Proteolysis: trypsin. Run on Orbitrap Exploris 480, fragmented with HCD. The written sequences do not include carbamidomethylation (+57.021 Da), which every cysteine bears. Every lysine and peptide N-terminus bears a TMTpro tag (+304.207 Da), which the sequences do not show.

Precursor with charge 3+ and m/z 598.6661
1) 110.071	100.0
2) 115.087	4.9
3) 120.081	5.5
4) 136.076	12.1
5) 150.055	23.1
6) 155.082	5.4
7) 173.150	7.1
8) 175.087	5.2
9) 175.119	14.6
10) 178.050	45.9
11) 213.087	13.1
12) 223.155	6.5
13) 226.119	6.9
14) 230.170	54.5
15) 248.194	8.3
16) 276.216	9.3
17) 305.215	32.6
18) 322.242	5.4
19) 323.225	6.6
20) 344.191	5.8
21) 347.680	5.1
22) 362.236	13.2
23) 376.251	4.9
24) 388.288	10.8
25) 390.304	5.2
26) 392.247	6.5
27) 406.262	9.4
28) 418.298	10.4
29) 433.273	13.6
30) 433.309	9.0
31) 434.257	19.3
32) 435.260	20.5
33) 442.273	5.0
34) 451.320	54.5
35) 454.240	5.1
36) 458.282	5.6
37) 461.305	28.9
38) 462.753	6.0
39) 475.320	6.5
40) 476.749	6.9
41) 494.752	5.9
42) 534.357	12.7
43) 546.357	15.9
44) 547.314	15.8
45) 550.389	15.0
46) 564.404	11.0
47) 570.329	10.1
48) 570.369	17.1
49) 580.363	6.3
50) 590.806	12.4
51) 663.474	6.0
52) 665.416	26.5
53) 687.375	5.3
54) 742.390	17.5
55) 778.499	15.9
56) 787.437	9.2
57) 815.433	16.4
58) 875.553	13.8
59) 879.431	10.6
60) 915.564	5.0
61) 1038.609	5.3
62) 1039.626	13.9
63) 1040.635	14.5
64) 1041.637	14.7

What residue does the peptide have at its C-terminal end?
Residue: lysine (K).

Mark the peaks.
* 110.071 = H immonium
* 305.215 = whole tag
* 433.273 = b(1)
* 433.309 = y(1)-H2O
* 451.320 = y(1)
* 458.282 = y(5)²⁺
* 547.314 = b(2)
* 550.389 = y(2)
* 665.416 = y(3)
* 687.375 = b(4)-CH4SO
* 778.499 = y(4)
* 815.433 = b(5)-CH4SO
* 879.431 = b(5)
* 915.564 = y(5)

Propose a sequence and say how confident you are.
QNM[+15.9949]GQHLDVK (prob. 99%)

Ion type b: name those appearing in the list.
b1, b2 and b5.